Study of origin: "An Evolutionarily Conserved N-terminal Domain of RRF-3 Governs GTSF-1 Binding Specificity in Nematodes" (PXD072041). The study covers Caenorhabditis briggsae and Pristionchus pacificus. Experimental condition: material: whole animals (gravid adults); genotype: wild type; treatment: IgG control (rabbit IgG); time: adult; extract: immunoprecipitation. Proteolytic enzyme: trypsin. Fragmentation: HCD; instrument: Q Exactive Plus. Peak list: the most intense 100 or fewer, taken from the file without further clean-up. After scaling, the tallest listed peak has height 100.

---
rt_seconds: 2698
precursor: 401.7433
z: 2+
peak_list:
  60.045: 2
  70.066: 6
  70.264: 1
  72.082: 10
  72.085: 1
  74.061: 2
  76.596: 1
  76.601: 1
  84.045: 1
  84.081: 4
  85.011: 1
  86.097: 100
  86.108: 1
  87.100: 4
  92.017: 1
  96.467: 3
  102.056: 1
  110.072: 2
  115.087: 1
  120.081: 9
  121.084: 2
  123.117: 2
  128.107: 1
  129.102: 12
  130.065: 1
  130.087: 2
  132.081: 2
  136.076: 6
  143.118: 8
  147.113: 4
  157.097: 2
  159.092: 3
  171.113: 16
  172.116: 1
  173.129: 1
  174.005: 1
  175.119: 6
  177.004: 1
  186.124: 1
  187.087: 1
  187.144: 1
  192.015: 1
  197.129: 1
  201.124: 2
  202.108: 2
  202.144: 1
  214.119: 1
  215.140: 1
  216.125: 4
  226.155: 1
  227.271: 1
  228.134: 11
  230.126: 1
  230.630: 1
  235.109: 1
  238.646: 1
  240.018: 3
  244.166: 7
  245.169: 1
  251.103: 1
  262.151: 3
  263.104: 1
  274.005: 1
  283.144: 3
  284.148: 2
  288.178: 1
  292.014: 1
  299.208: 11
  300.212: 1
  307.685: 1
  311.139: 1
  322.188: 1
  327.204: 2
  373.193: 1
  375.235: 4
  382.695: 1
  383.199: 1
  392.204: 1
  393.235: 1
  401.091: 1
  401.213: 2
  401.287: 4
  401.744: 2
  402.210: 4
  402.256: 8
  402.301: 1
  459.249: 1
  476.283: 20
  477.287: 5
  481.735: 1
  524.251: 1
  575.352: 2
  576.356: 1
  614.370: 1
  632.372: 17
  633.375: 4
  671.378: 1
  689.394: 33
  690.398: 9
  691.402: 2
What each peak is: 175.119: y1+ +R, 262.151: y2+ +S, 375.235: y3+ +L, 476.283: y4+ +T, 238.646: y4++, 575.352: y5+ +V, 288.178: y5++, 632.372: y6+ +G, 689.394: y7+ +G, 171.113: b2+ +LG, 228.134: b3+ +G, 327.204: b4+ +V, 307.685: y6-H2O++, 671.378: y7-H2O+, 143.118: a2+, 299.208: a4+, 401.744: precursor++, 129.102: int(GV-CO), 157.097: int(GV), 173.129: int(VT-CO), 187.144: int(TL-CO), 197.129: int(TL-H2O), 201.124: int(VT), 214.119: int(GGV), 215.140: int(TL), 60.045: immonium S, 72.082: immonium V, 74.061: immonium T, 86.097: immonium L/I, 87.100: immonium L/I M+1, 172.116: b2+ M+1, 300.212: a4+ M+1, 477.287: y4+ M+1, 576.356: y5+ M+1, 633.375: y6+ M+1, 690.398: y7+ M+1, 691.402: y7+ M+2
Shortlist:
1. LGGVTLSR (0.99)
Modifications: none
Molecular formula: C34H63N11O11
Calculated mass: 801.4709 Da
Error: +1.5 ppm
Intensity explained: 72%
Backbone bonds with an ion: 7 of 7
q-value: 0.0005
From protein: Uncharacterized protein (WBGene00118082, A0A2A6CHZ9)
Position in protein: 98-105
Observed mass: 801.472 Da